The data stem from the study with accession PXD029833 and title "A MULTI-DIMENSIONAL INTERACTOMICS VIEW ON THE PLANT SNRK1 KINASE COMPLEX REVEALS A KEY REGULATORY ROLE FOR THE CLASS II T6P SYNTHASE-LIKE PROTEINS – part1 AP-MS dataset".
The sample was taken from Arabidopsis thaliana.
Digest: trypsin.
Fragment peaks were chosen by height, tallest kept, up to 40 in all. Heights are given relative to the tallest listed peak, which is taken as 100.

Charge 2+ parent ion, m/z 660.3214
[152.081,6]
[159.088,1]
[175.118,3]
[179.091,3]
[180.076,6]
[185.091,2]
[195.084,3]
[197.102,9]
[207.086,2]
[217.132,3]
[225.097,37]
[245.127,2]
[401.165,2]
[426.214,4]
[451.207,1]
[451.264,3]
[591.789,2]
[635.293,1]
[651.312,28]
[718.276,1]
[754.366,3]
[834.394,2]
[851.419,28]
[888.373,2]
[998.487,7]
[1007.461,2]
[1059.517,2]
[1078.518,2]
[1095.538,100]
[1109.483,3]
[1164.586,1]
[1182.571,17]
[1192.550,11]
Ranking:
1. HSPFPSSEIYR	very strong
Modifications: none
Monoisotopic mass: 1318.6306 Da
Precursor mass error: -1.8 ppm
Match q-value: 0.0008
Identified fragments:
175.12,y1
451.26,y3
754.37,y6
851.42,y7
426.21,y7++
998.49,y8
1095.54,y9
1182.57,y10
591.79,y10++
225.10,b2
834.39,y7-NH3
1078.52,y9-NH3
207.09,b2-H2O
451.21,b4-H2O
635.29,b6-H2O
197.10,a2
651.31,parent-H2O++
185.09,internal SP
217.13,internal PF-CO
245.13,internal PF
401.17,internal PSSE